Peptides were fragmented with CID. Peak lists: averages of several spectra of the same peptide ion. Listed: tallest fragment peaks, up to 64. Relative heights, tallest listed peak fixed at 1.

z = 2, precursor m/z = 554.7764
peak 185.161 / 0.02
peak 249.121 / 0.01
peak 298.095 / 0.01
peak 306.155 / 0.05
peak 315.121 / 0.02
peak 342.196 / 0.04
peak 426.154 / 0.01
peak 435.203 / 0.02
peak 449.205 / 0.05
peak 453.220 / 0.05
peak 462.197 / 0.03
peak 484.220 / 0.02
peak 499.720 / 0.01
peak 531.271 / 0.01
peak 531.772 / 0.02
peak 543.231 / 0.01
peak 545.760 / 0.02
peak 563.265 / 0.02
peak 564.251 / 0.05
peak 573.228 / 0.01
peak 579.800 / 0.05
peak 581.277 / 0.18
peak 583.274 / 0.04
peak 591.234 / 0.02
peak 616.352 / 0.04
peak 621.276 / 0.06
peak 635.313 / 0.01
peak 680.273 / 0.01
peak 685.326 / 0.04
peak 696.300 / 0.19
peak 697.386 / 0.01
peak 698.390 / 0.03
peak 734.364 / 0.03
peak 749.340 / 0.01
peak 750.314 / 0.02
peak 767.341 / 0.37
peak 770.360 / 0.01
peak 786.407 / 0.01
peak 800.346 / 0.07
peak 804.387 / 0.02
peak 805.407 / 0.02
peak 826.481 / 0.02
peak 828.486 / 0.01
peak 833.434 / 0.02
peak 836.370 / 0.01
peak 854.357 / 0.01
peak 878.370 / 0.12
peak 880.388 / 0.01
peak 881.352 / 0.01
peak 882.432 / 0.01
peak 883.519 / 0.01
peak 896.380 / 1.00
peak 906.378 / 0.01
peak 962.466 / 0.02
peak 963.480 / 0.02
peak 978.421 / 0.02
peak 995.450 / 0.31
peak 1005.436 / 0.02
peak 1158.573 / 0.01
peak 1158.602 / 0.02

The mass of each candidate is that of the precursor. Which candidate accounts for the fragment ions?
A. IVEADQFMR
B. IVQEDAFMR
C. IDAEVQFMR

Choice A (IVEADQFMR). Count of matched b and y ions: 8 for A, 4 for B and 4 for C.

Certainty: confident
Matched peaks:
185.161 a2
306.155 y2
315.121 int ADQ
342.196 b3
453.220 y3
462.197 int ADQF
545.760 p-18^2
563.265 y4-18
564.251 y4-17
581.277 y4
696.300 y5
750.314 y6-17
767.341 y6
878.370 y7-18
896.380 y7
978.421 y8-17
995.450 y8